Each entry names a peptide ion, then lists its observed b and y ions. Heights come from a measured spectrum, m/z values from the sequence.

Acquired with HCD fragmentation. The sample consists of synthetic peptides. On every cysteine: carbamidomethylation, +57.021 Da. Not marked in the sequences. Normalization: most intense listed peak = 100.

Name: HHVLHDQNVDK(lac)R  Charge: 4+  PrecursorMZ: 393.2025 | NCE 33
138.066 5 b2++
175.119 20 y1
188.121 1 y2++
208.784 1 b5+++
244.142 1 b4++
247.126 9 b6+++
275.125 30 b2
289.812 1 b7+++
295.169 1 y4++
312.672 14 b5++
370.185 39 b6++
374.194 13 b3
375.235 100 y2
434.215 24 b7++
487.278 19 b4
490.262 73 y3
491.236 12 b8++
589.330 3 y4
624.336 4 b5
739.363 9 b6

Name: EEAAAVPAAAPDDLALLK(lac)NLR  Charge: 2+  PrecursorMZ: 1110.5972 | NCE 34
175.119 11 y1
259.092 10 b2
288.203 3 y2
330.130 21 b3
401.167 18 b4
472.204 21 b5
571.272 4 b6
602.362 4 y4
715.446 5 y5
828.530 6 y6
899.567 8 y7
1012.651 23 y8
1127.678 15 y9
1339.758 47 y11
1410.795 15 y12
1481.832 7 y13
1552.869 4 y14
1649.922 100 y15
1748.990 2 y16

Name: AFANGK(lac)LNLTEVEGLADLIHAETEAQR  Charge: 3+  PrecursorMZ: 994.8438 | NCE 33
175.119 42 y1
219.113 48 b2
290.150 12 b3
374.215 20 y3
471.225 31 y8++
604.305 19 y5
677.341 12 y12++
733.348 23 y6
762.394 15 y14++
804.385 43 y7
876.450 21 y16++
940.971 18 y17++
941.444 100 y8
991.495 27 y18++
1048.037 19 y19++
1054.528 22 y9
1105.058 16 y20++
1161.600 24 y21++
1167.612 33 y10
1282.639 13 y11
1353.676 32 y12
1523.781 17 y14
1652.824 23 y15

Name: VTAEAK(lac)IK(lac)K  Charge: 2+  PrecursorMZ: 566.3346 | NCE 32
147.113 44 y1
201.123 52 b2
272.160 12 b3
330.718 2 y4++
347.229 38 y2
401.203 11 b4
430.758 3 y6++
460.313 18 y3
466.277 4 y7++
472.240 11 b5
493.282 1 b8++
516.800 9 y8++
660.429 31 y4
672.356 1 b6
731.466 58 y5
785.440 2 b7
860.509 33 y6
931.546 100 y7
985.556 1 b8
1032.594 44 y8

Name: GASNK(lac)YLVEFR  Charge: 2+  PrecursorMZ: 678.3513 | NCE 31
129.066 22 b2
175.119 100 y1
216.098 14 b3
322.187 21 y2
330.141 5 b4
332.195 32 y5++
451.230 27 y3
517.761 4 b9++
530.257 17 b5
550.298 36 y4
570.806 3 y8++
663.382 14 y5
826.446 43 y6
1026.562 15 y7
1140.605 2 y8
1181.584 2 b10
1227.637 4 y9

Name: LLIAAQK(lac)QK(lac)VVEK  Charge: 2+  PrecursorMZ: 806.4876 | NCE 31
147.113 57 y1
227.175 100 b2
276.155 20 y2
340.259 18 b3
375.224 33 y3
411.297 23 b4
474.292 26 y4
482.334 1 b5
501.795 11 y7++
601.343 2 y9++
636.862 3 y10++
674.408 42 y5
693.404 15 y11++
802.467 28 y6
810.508 7 b7
1002.583 34 y7
1130.642 21 y8
1138.683 1 b9
1201.679 37 y9
1272.716 34 y10
1385.800 29 y11